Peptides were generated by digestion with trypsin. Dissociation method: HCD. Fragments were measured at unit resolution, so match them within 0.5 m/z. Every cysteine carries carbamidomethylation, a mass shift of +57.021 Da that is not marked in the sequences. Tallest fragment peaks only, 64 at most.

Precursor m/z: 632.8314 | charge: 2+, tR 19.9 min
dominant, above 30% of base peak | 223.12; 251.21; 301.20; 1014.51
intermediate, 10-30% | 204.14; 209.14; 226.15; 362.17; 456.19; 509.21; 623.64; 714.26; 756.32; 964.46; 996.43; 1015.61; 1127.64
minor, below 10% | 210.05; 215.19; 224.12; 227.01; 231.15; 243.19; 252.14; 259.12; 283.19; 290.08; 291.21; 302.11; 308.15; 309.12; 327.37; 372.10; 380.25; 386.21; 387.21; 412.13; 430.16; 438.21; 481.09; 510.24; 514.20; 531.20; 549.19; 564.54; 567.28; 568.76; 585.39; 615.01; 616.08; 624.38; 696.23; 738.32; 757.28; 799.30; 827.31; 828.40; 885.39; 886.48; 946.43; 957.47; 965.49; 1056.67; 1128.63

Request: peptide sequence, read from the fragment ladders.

At charge 2+, a precursor m/z of 632.8314 gives a neutral mass of 1263.648 Da.

y ladder, starting at 19.018 for water plus a proton, read from the C-terminus:
y2 204.14: +185.12 = a gap that fits A + N, or G + K/Q (order open)
y3 301.20: +97.06 = P
y4 430.16: +128.96 = E
y5 531.20: +101.04 = T
y7 756.32: +225.12 = a gap that fits K/Q + P (order open)
y8 885.39: +129.07 = E
y9 1014.51: +129.12 = E
y10 1127.64: +113.13 = L/I
Delta mass, final y ion to intact peptide (MH+): 137.02 = H

b ions read from the N-terminal end; the starting point is a proton (1.007):
b2 251.21: +250.20 = a gap that fits H + L/I, or S + Y (order open)
b3 380.25: +129.04 = E
b4 509.21: +128.96 = E
b? 964.46: +455.25 = a gap (residues unknown)
Last b ion to MH+ minus water: 282.18 = a gap (residues unknown)

Partial sequence: HLEE(225.12 Da)TEP(185.12 Da). L = Leu or Ile.

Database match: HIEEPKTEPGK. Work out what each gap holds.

PK weighs 225.148, for the gap of 225.12.
GK weighs 185.116, for the gap of 185.12.
Its calculated mass is 1263.646 Da, and the precursor gives 1263.648.

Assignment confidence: firm, 99%
Fragment matches:
y2	204.14
y3	301.20
y4	430.16
y5	531.20
y7	756.32
y8	885.39
y9	1014.51
y10	1127.64
b2	251.21
b3	380.25
b4	509.21
b8	964.46
y3-18	283.19
y4-18	412.13
y5-17	514.20
y7-18	738.32
y9-18	996.43
b3-18	362.17
b8-18	946.43
a2	223.12
prec-18^2+	623.64
b4 isotope	510.24
y7 isotope	757.28
y8 isotope	886.48
b8 isotope	965.49
y9 isotope	1015.61
y10 isotope	1128.63